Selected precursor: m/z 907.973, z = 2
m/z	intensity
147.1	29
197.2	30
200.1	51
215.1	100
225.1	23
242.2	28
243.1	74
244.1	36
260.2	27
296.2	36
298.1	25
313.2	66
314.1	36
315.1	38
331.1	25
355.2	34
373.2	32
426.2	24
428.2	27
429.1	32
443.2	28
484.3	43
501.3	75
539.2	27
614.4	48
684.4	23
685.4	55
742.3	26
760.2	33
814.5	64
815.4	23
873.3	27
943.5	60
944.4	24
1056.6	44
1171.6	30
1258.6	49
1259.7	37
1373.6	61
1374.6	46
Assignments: 215.1 a2 | 501.3 y4 | 243.1 b2 | 814.5 y7 | 1373.6 y12 | 943.5 y8 | 685.4 y6 | 1258.6 y11 | 614.4 y5 | 1374.6 y12 isotope | 1056.6 y9 | 484.3 y4-NH3 | 1259.7 y11 isotope | 296.2 b3-H2O | 355.2 y3-H2O | 373.2 y3 | 1171.6 y10 | 147.1 y1 | 242.2 y2-H2O | 539.2 b5-H2O | 260.2 y2 | 742.3 b7-NH3 | 944.4 y8 isotope | 815.4 y7 isotope | 225.1 b2-H2O
Plausible peptides:
1. ELAQDSDLEEAIQLIK - secure, 99%
Formula: C78H131N19O30; Bonds covered: 13 of 15; Source protein: Trans-hexaprenyltranstransferase (Tery_0157, Q11A23); Species: Trichodesmium erythraeum; Residues the ladder does not order: E1-L2, A3-Q4

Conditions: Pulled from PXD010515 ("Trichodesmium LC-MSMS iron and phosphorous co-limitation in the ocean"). Source organism: Trichodesmium erythraeum IMS101. The sample: strain: IMS101. The enzyme used for digestion was trypsin. The spectra were recorded on Orbitrap Fusion. Fragment masses are of low resolution, good to about 0.5 m/z.